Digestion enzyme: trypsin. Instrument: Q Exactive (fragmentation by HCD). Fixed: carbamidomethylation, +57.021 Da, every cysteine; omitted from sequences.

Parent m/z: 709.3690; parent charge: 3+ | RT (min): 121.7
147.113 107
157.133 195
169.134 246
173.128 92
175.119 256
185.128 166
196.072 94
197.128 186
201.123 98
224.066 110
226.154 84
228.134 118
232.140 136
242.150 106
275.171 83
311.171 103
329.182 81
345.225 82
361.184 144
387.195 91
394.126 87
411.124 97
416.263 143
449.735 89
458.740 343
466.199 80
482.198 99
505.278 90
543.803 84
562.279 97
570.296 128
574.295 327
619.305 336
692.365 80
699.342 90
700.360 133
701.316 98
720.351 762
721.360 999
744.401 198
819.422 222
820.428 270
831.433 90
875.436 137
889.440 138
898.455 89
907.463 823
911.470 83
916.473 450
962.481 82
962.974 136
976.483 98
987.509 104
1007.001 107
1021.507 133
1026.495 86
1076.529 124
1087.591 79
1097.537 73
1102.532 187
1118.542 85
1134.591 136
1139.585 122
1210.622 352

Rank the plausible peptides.
LAQQGIHYLDAPVTGGTEGAK
Conf.: 99%

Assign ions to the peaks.
147.11 y1 | 275.17 y3 | 562.28 y6 | 619.31 y7 | 720.35 y8 | 819.42 y9 | 916.47 y10 | 458.74 y10^2+ | 987.51 y11 | 1102.53 y12 | 907.46 y18^2+ | 1007.00 y20^2+ | 185.13 b2 | 911.47 b8 | 1139.59 b10 | 570.30 b10^2+ | 1210.62 b11 | 201.12 y2-NH3 | 898.46 y10-H2O | 449.74 y10-H2O^2+ | 962.48 y19-H2O^2+ | 962.97 y19-NH3^2+ | 157.13 a2 | 169.13 int(PV-CO) | 197.13 int(PV)

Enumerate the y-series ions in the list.
y1, y3, y6, y7, y8, y9, y10, y11, y12, y18 and y20.

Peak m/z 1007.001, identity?
The signal at m/z 1007.001 is annotated y20^2+: the last 20 residues (AQQGIHYLDAPVTGGTEGAK), charge 2+.

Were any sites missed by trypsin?
No.